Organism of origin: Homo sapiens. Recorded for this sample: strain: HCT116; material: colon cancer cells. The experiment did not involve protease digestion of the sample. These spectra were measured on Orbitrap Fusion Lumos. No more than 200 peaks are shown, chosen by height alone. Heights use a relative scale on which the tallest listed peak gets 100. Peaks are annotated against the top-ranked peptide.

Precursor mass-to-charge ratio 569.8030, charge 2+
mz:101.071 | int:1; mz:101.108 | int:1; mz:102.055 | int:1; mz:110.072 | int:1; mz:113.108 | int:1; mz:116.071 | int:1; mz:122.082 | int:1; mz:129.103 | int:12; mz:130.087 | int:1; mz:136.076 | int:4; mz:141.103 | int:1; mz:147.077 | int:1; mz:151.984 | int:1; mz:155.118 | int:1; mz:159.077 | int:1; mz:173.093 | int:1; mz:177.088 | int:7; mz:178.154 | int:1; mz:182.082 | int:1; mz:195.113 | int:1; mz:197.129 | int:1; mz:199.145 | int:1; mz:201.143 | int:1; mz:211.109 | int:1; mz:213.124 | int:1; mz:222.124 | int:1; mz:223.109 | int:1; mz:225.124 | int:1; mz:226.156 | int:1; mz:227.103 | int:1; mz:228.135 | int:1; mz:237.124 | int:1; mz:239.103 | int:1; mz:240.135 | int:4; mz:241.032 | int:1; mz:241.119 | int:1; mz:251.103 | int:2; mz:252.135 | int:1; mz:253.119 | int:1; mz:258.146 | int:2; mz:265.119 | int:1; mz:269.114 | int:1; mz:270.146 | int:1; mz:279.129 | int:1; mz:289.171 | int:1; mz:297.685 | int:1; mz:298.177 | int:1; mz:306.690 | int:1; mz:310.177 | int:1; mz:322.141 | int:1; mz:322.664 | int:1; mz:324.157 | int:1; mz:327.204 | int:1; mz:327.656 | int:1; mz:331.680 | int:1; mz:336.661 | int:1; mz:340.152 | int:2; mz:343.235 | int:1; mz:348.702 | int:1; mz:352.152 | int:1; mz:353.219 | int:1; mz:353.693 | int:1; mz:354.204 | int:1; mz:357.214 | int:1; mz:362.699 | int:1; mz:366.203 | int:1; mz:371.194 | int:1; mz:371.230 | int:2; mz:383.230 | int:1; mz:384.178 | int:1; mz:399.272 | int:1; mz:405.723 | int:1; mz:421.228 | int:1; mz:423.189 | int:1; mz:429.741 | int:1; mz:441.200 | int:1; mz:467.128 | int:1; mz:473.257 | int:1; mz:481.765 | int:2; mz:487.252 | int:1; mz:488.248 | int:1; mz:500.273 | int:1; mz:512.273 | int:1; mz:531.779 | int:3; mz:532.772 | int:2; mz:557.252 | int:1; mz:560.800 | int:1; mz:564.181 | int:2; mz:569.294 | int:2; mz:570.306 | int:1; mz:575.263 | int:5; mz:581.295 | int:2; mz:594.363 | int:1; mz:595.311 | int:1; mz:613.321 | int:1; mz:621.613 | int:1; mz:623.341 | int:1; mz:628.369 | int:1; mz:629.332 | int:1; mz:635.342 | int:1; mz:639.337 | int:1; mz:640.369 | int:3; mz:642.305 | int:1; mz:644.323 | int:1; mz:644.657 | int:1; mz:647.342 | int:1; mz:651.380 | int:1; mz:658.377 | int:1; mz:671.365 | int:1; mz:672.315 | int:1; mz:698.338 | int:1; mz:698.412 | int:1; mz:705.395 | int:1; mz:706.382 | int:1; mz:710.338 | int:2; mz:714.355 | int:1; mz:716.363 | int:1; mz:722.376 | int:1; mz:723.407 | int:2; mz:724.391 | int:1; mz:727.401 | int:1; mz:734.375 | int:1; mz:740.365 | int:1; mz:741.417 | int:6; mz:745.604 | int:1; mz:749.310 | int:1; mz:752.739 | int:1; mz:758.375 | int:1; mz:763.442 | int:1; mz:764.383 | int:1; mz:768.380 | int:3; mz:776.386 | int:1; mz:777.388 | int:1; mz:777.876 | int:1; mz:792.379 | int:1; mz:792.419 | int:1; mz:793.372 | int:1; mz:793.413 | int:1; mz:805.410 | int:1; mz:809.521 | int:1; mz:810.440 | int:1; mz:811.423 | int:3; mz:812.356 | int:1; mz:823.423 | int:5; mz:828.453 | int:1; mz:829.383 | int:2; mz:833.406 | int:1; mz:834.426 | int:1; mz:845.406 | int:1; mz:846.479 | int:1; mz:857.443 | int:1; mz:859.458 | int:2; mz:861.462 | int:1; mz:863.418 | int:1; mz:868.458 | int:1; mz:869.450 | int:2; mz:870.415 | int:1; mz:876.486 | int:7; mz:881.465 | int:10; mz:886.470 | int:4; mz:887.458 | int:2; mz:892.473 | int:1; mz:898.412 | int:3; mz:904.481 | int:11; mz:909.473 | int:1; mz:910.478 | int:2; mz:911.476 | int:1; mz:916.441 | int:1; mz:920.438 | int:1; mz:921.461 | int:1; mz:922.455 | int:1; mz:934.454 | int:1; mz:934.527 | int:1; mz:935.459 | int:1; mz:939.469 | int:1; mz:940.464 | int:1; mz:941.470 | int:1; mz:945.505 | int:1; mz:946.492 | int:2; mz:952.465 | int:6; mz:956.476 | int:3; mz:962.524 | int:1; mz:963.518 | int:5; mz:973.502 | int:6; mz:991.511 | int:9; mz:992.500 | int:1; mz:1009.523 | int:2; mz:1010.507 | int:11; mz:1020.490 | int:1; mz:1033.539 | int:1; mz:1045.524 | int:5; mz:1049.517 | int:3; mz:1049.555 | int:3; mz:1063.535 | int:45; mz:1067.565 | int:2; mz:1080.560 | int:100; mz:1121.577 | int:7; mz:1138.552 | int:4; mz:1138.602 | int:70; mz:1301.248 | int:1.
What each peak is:
182.082	y1
639.337	y5
768.380	y6
881.465	y7
1010.507	y8
258.146	b2
371.230	b3
500.273	b4
628.369	b5
992.500	y8-H2O
240.135	b2-H2O
241.119	b2-NH3
353.219	b3-H2O
354.204	b3-NH3
101.108	a1
343.235	a3
560.800	parent-H2O++
1138.602	parent
102.055	imm E
136.076	imm Y
Interpretation: KELEKSLEY 90%
Mods: none; Formula: C51H83N11O18; Calculated mass: 1137.5918 Da; Explained intensity: 24%; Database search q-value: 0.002; Source protein: Enolase 4 (ENO4, A6NNW6); Residues: 176-184; Taxon: Homo sapiens; Neutral mass: 1137.591 Da